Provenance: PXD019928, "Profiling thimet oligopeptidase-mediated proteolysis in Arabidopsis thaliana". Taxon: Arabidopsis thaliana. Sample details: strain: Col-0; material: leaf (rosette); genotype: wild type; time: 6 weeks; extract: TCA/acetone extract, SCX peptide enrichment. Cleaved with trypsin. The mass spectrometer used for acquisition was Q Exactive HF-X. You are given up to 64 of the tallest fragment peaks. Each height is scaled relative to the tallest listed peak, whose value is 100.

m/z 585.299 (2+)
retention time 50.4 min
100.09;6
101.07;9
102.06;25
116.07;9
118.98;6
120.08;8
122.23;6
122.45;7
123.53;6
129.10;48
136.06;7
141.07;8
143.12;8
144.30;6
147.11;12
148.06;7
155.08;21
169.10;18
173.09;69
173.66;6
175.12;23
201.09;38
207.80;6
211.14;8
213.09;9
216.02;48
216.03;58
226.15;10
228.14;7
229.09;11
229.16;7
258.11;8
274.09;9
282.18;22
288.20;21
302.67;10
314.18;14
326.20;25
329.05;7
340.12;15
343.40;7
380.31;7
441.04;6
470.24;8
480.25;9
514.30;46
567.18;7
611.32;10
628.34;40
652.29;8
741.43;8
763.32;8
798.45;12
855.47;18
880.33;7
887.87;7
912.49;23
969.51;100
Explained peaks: [(102.06, "imm. E"), (173.09, "a2"), (175.12, "y1"), (201.09, "b2"), (228.14, "internal IN"), (229.09, "internal GGGG"), (258.11, "b3"), (288.20, "y2"), (514.30, "y4"), (611.32, "y5-NH3"), (628.34, "y5"), (741.43, "y6"), (798.45, "y7"), (855.47, "y8"), (912.49, "y9"), (969.51, "y10")]
Best hit: AEGGGGINPEIR, 0.99
Mods: none
Chemical formula: C48H80N16O18
Backbone bonds with an ion: 9 of 11
Protein match: CDGSH iron-sulfur domain-containing protein NEET (NEET, Q9FLI7)
Protein positions: 40-51
Taxon: Arabidopsis thaliana
Order not fixed by the main ion series: A1-E2, P9-E10